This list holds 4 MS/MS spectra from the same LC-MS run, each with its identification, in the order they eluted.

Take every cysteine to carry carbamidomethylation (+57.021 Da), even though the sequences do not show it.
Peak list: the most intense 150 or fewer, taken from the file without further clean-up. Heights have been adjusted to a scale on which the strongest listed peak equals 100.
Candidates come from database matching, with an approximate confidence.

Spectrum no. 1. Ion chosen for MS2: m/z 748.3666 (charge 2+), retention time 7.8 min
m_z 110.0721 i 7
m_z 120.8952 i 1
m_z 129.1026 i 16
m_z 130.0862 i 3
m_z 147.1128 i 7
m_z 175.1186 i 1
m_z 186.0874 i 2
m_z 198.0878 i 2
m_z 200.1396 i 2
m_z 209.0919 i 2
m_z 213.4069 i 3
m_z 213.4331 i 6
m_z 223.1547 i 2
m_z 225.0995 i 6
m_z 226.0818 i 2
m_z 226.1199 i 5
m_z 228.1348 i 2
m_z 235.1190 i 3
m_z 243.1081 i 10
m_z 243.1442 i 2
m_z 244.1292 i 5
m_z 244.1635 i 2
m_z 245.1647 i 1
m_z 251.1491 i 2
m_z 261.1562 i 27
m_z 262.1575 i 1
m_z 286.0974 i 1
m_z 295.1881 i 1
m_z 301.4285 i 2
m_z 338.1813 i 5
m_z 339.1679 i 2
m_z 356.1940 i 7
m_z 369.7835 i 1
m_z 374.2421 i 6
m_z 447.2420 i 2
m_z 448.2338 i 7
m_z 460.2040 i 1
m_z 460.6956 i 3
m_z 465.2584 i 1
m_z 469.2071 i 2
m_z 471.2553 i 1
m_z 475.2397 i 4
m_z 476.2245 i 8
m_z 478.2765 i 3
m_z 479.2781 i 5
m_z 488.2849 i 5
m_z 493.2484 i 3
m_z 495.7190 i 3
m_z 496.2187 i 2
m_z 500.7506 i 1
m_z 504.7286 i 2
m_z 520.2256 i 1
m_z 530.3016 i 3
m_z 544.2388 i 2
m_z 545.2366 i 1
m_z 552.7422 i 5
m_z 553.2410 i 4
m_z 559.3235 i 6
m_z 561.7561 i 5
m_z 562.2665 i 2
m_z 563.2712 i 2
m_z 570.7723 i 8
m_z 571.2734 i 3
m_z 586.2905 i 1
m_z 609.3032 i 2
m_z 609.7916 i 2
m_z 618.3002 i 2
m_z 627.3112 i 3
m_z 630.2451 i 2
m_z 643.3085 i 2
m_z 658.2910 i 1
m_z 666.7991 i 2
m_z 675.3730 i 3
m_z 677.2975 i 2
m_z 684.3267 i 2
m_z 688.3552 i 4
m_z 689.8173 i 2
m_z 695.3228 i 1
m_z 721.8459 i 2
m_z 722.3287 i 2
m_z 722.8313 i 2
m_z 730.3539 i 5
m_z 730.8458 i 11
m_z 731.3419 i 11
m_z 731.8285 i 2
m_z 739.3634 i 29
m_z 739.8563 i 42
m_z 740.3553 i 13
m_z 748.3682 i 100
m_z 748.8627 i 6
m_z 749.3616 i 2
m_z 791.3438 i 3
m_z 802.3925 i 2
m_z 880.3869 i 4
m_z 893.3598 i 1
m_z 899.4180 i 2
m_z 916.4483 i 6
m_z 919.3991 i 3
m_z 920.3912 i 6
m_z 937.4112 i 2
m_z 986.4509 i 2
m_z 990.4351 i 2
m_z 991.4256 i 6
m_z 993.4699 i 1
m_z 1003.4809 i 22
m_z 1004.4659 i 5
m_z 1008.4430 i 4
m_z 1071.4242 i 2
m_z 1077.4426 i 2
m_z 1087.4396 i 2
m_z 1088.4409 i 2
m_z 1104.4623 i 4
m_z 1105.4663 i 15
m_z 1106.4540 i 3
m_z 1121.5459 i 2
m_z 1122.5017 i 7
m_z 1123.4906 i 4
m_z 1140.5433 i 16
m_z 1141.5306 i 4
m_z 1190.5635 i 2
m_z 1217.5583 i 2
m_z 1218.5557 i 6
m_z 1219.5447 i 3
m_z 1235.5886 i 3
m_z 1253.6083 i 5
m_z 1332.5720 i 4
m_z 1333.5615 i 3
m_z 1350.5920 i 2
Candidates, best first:
1) QNLHSNNEANINK: 0.99
Molecular formula: C60H98N22O23; Intensity explained: 76%
Marked peaks: 748.37: p++, 739.86: p-NH3++, 739.36: p-H2O++, 261.16: y2+, 1003.48: y9+, 129.10: y1-H2O+, 1140.54: y10+, 1105.47: b10-NH3+, 740.36: p-NH3++ isotope, 243.11: b2+, 476.22: b4-NH3+, 570.77: y10++, 147.11: y1+, 1122.50: b10+, 356.19: b3+, 110.07: imm(H), 1218.56: b11-NH3+, 991.43: b9-NH3+, 225.10: b2-H2O+, 374.24: y3+, 920.39: b8-NH3+, 916.45: y8+, 559.32: y5+, 488.28: y4+, 552.74: b10-H2O++, 1253.61: y11+, 338.18: b3-H2O+, 244.13: y2-NH3+, 561.76: b10++, 1104.46: b10-H2O+, 1123.49: y10-NH3+, 553.24: b10-H2O++ isotope, 475.24: b4-H2O+, 688.36: y6+, 1008.44: b9+, 1332.57: b12-NH3+, 493.25: b4+, 130.09: y1-NH3+, 460.70: b8-NH3++, 495.72: b9-H2O++, 627.31: y11++, 791.34: b7-NH3+, 571.27: y10++ isotope, 919.40: b8-H2O+, 1235.59: b11+, 802.39: y7+, 677.30: b6-NH3+, 986.45: y9-NH3+, 1217.56: b11-H2O+, 684.33: y12++, 226.08: b2-NH3+, 990.44: b9-H2O+, 228.13: int(NL), 186.09: int(AN), 200.14: int(NL-CO), 243.14: y2-H2O+, 899.42: y8-NH3+, 618.30: b11++, 504.73: b9++, 496.22: b9-H2O++ isotope, 339.17: b3-NH3+, 562.27: b5-H2O+, 251.15: int(LH), 666.80: b12-NH3++, 937.41: b8+, 469.21: b8++, 223.15: int(LH-CO), 460.20: b8-H2O++, 471.26: y4-NH3+, 262.16: y2+ isotope, 465.26: a4+

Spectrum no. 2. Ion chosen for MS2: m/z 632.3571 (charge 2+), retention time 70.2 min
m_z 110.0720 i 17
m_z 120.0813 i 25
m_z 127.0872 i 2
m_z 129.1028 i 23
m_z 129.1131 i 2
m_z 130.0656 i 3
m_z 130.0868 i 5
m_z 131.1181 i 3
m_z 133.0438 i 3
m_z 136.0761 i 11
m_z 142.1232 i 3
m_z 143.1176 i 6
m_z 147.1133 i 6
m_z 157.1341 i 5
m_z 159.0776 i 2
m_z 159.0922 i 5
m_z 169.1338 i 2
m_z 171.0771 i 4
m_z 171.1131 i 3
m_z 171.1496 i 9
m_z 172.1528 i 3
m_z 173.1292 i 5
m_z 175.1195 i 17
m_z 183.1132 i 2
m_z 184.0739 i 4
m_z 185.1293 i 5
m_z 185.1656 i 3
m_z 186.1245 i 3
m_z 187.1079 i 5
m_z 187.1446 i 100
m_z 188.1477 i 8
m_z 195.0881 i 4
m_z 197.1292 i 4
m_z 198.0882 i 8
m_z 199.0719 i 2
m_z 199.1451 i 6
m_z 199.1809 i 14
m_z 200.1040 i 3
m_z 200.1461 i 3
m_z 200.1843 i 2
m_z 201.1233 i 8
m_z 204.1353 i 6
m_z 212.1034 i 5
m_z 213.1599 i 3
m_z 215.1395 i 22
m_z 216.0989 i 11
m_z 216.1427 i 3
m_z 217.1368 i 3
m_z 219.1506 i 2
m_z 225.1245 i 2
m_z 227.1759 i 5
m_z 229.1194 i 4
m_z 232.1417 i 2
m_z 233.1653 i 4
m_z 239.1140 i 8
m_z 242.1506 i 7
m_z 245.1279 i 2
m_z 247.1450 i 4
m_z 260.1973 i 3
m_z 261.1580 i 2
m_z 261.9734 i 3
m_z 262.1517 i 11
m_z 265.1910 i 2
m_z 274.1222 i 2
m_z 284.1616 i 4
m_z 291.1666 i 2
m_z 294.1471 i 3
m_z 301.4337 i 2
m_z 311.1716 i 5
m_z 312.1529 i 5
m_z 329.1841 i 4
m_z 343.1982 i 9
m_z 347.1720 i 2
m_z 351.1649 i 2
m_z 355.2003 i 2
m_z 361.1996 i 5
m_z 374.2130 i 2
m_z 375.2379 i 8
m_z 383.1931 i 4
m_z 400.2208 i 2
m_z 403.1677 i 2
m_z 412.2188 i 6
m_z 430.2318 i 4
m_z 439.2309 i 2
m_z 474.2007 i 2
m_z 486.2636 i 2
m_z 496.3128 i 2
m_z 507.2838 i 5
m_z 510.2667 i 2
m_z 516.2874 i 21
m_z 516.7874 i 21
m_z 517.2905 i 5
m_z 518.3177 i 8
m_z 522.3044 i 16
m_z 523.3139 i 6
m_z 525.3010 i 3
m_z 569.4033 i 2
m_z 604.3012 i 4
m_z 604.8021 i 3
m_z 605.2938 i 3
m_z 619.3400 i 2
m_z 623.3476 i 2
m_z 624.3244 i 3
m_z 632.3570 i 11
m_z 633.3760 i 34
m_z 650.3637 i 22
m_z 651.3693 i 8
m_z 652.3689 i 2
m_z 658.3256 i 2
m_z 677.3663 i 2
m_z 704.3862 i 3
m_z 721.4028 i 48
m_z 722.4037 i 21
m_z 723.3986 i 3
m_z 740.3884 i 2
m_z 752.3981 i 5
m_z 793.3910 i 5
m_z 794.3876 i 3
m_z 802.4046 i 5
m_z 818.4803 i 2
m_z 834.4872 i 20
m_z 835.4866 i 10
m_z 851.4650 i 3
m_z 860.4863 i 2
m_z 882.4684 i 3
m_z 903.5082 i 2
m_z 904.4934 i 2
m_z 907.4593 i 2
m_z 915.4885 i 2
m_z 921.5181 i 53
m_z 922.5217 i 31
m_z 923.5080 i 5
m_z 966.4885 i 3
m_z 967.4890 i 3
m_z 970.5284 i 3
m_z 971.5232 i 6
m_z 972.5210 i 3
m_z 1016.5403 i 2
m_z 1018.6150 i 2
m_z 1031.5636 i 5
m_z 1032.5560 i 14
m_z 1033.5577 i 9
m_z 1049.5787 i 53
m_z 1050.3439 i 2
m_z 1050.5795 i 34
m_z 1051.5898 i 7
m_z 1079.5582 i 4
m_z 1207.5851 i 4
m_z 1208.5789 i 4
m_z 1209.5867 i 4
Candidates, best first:
1) TIQSLAQFISR: 0.99
Molecular formula: C56H94N16O17; Intensity explained: 64%
Marked peaks: 187.14: a2+, 1049.58: y9+, 921.52: y8+, 721.40: y6+, 1050.58: y9+ isotope, 922.52: y8+ isotope, 120.08: imm(F), 215.14: b2+, 650.36: y5+, 516.79: y9-H2O++ isotope, 516.29: y9-H2O++, 722.40: y6+ isotope, 834.49: y7+, 175.12: y1+, 522.30: y4+, 1032.56: y9-NH3+, 262.15: y2+, 632.36: p++, 216.10: int(QS), 835.49: y7+ isotope, 343.20: b3+, 1033.56: y9-NH3+ isotope, 188.15: a2+ isotope, 198.09: int(QS-H2O), 375.24: y3+, 201.12: int(SL), 651.37: y5+ isotope, 1051.59: y9+ 2nd isotope, 242.15: int(IQ), 412.22: b4-H2O+, 311.17: int(IQS-H2O), 517.29: y9-H2O++ 2nd isotope, 361.20: y6++, 1031.56: y9-H2O+, 173.13: int(SL-CO), 157.13: int(LA-CO), 185.13: int(LA), 329.18: int(IQS), 233.17: int(FI-CO), 197.13: b2-H2O+, 430.23: b4+, 216.14: b2+ isotope, 200.10: int(AQ), 400.22: int(QSLA), 261.16: int(FI), 129.11: imm(R), 347.17: int(AQF), 903.51: y8-H2O+, 904.49: y8-NH3+, 652.37: y5+ 2nd isotope, 245.13: y2-NH3+, 183.11: int(SL-H2O), 623.35: p-H2O++

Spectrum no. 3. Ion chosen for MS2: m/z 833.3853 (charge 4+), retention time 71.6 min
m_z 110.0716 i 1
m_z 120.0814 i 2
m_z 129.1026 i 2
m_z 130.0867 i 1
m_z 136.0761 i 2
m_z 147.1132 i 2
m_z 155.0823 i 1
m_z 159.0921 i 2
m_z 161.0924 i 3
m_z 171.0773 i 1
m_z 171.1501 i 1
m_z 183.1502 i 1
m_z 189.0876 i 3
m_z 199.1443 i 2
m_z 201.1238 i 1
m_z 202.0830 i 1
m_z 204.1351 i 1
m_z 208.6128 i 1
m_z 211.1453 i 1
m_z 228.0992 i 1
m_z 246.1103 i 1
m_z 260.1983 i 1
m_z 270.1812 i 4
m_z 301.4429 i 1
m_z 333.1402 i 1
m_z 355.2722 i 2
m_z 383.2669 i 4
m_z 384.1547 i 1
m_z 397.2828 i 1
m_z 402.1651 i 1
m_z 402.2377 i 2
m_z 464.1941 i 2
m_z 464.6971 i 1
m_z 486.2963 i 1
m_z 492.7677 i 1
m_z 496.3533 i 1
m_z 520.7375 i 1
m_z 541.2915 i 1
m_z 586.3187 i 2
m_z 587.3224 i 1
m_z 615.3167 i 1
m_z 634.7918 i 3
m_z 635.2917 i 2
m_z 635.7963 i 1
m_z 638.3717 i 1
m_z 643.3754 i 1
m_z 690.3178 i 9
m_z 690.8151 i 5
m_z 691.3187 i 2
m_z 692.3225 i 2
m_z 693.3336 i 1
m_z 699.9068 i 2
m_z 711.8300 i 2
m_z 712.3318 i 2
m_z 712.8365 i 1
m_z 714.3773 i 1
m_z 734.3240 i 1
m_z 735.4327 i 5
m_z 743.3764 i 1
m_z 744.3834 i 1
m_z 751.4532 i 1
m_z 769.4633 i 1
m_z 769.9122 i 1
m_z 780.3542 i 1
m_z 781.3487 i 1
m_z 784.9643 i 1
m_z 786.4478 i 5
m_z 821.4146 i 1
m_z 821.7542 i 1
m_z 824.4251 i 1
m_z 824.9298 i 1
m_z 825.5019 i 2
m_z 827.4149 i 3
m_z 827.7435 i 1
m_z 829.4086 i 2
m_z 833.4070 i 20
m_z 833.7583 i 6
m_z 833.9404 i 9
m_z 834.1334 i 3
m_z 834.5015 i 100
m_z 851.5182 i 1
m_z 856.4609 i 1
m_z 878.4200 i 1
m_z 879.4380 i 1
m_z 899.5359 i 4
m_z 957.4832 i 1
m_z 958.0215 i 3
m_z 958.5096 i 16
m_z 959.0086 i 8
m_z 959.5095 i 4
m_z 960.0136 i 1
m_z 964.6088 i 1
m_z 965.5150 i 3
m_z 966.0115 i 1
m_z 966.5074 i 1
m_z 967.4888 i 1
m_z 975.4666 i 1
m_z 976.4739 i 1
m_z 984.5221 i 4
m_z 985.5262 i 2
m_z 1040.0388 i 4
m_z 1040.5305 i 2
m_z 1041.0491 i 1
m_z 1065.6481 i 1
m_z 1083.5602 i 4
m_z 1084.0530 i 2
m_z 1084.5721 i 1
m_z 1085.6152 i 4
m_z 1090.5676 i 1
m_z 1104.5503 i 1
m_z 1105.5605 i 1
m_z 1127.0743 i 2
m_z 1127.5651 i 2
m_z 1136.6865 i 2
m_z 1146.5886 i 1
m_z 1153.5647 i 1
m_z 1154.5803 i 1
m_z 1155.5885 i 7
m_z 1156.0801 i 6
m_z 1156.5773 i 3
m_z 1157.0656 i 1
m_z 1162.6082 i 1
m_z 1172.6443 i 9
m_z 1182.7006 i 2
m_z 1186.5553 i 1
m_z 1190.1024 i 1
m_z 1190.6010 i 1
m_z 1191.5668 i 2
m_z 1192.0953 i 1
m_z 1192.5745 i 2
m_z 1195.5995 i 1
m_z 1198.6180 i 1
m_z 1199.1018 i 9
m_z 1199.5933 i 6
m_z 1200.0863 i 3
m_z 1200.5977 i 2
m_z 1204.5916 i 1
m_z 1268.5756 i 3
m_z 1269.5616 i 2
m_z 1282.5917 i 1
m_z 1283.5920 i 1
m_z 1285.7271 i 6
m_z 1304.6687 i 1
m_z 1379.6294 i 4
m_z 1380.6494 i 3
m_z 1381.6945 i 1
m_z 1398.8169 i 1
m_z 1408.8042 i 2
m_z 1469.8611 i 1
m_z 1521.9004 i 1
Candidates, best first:
1) HDQHYVM(ox)ILDPGISNSQPPGSYWPFDEGK: 0.90
Molecular formula: C150H212N38O47S; Intensity explained: 13%
Marked peaks: 690.32: y12++, 690.82: y12++ isotope, 1379.63: y12+, 634.79: b10++, 1268.58: b10+, 120.08: imm(F), 692.32: y6+, 691.32: y12++ 2nd isotope, 136.08: imm(Y), 147.11: y1+, 635.29: b10++ isotope, 711.83: b12++, 129.10: y1-H2O+, 712.33: b12++ isotope, 464.19: b7++, 159.09: imm(W), 1282.59: y11+, 1283.59: y11+ isotope, 780.35: b6+, 635.80: b10++ 2nd isotope, 520.74: b8++, 110.07: imm(H), 204.14: y2+, 976.47: b8-CH4SO+, 464.70: b7++ isotope, 130.09: y1-NH3+, 712.84: b12++ 2nd isotope

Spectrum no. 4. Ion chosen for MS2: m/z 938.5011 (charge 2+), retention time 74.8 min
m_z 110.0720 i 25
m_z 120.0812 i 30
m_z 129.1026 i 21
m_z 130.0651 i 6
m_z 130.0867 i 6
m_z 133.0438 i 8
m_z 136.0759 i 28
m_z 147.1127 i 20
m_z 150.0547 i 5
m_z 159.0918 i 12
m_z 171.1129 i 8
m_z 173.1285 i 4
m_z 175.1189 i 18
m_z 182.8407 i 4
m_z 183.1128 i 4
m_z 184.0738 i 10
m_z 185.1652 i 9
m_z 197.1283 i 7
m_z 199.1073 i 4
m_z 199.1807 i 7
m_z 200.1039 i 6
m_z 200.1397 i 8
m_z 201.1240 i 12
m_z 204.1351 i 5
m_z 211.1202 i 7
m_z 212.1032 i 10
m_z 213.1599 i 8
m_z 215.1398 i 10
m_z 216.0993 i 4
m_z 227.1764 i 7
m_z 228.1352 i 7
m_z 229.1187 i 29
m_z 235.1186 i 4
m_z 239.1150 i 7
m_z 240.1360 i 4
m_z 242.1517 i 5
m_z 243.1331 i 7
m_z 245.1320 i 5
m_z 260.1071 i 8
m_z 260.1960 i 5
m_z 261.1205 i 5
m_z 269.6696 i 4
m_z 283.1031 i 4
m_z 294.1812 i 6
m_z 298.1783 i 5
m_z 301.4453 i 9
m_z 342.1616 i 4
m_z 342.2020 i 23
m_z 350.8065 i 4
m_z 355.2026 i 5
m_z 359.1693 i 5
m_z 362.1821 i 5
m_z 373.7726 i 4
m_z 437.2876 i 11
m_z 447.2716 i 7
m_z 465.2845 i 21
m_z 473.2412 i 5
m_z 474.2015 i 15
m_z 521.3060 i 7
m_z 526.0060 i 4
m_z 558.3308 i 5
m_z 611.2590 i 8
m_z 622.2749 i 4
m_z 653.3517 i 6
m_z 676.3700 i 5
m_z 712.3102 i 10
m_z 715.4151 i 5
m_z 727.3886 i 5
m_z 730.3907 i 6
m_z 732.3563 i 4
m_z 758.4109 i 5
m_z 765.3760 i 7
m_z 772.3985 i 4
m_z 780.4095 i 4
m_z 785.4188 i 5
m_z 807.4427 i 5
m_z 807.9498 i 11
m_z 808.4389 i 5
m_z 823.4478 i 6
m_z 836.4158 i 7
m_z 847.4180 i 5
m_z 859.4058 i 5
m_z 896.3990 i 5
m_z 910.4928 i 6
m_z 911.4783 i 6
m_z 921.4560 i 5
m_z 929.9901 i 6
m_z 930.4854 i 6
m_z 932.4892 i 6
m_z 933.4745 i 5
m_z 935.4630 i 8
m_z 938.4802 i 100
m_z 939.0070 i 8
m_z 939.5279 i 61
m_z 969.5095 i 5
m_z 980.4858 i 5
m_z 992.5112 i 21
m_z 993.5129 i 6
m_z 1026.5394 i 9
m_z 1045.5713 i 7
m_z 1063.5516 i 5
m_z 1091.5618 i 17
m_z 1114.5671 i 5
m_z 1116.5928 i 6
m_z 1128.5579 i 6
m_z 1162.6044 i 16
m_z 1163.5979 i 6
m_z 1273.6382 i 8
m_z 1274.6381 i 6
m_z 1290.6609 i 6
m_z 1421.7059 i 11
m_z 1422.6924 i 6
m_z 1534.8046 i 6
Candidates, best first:
1) VELIMQAVGVAEDNIFK: 0.99
Molecular formula: C84H138N20O26S; Intensity explained: 28%
Marked peaks: 120.08: imm(F), 229.12: b2+, 342.20: b3+, 129.10: y1-H2O+, 992.51: y9+, 147.11: y1+, 1091.56: y10+, 1162.60: y11+, 201.12: a2+, 1421.71: y13+, 1273.64: y12-NH3+, 765.38: y6+, 836.42: y7+, 228.14: int(AVG), 521.31: y4+, 130.09: y1-NH3+, 294.18: y2+, 929.99: p-NH3++, 993.51: y9+ isotope, 930.49: p-NH3++ isotope, 1274.64: y12-NH3+ isotope, 1290.66: y12+, 1534.80: y14+, 1163.60: y11+ isotope, 785.42: b7+

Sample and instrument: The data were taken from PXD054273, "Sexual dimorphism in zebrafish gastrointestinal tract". Sample source (organism): Danio rerio. Sample details: material: gastrointestinal tract. Enzyme: trypsin. MS2 spectra: HCD, acquired on Q Exactive HF.